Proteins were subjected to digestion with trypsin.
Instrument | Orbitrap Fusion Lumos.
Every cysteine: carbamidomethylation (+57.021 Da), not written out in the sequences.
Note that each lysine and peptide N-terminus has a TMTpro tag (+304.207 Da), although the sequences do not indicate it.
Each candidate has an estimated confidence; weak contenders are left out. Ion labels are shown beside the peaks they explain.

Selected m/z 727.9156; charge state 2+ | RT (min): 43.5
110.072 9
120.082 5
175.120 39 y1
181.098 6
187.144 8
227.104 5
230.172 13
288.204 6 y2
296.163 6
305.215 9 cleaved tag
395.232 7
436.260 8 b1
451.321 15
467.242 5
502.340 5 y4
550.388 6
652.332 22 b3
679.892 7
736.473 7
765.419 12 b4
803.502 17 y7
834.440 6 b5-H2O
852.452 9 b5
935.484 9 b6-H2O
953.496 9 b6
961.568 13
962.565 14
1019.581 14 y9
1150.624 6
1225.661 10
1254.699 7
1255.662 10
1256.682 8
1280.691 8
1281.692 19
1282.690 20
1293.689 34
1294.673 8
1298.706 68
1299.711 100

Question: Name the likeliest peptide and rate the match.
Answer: MSELSTITLR (confident, 99%)

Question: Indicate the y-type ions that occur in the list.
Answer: y1, y2, y4, y7 and y9.

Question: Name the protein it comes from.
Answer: Pituitary adenylate cyclase-activating polypeptide type I receptor (Adcyap1r1, P70205), residues 369 to 378.

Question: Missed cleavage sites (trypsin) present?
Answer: None present.

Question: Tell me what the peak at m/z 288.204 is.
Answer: The peak at m/z 288.204 belongs to y2, i.e. the last 2 residues (LR), charge 1+.